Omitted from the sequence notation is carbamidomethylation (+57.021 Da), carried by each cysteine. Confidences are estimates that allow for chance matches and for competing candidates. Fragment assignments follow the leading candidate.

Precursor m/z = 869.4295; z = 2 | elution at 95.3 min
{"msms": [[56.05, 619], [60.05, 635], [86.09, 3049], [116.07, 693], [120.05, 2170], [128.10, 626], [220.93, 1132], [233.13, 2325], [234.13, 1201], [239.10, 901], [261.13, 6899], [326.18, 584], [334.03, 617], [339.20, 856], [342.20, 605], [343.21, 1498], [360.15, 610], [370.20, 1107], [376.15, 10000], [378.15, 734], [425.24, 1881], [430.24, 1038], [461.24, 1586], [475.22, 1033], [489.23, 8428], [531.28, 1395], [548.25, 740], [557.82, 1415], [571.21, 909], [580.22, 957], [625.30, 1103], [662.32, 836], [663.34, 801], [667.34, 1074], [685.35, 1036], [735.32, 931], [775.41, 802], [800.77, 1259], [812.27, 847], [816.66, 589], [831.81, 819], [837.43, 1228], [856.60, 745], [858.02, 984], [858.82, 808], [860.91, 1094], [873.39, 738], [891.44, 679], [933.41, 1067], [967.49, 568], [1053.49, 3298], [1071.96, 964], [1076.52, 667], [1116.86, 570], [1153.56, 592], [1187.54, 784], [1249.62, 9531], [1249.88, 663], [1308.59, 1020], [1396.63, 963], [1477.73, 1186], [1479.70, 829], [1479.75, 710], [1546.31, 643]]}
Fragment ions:
y3 +PAR: 343.21
y4 +S: 430.24
y5 +T: 531.28
y6 +M: 662.32
y7 +L: 775.41
y9 +YD: 1053.49
y11 +PV: 1249.62
y13 +DL: 1477.73
b2 +M(ox)L: 261.13
b3 +D: 376.15
b4 +L: 489.23
b6 +PV: 685.35
b9 +YDL: 1076.52
b11 +MT: 1308.59
y3-NH3: 326.18
b4-CH4SO: 425.24
b6-H2O: 667.34
a1: 120.05
a2: 233.13
parent-NH3 2+: 860.91
internal DLM: 360.15
imm L/I: 86.09
Rank 1: M(ox)LDLPVYDLMTSPAR, secure, 99%
Mods: oxidation on M1 | Molecular formula: C76H124N18O24S2 | Monoisotopic mass: 1736.8477 Da | Bond coverage: 9 of 14 | Protein: CBS domain-containing protein (cbs, I3R769) | Residues: 197-211 | Organism: Haloferax mediterranei

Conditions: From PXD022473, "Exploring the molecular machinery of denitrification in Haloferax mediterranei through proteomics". Species sampled: Haloferax mediterranei ATCC 33500. Sample conditions: strain: R-4 (ATCC 33500); material: membrane fraction (detergent micelles); genotype: wild type; treatment: anaerobic with 50 mM nitrate (denitrifying); time: 6 days anaerobic incubation; medium: 20% salt water with 0.5% yeast extract; extract: Triton X-100 solubilised membrane proteins; method: reversed-phase peptide LC, positive ESI QTOF, Auto MS/MS. Peptides were produced with trypsin as the protease. For these spectra the fragmentation method was CID.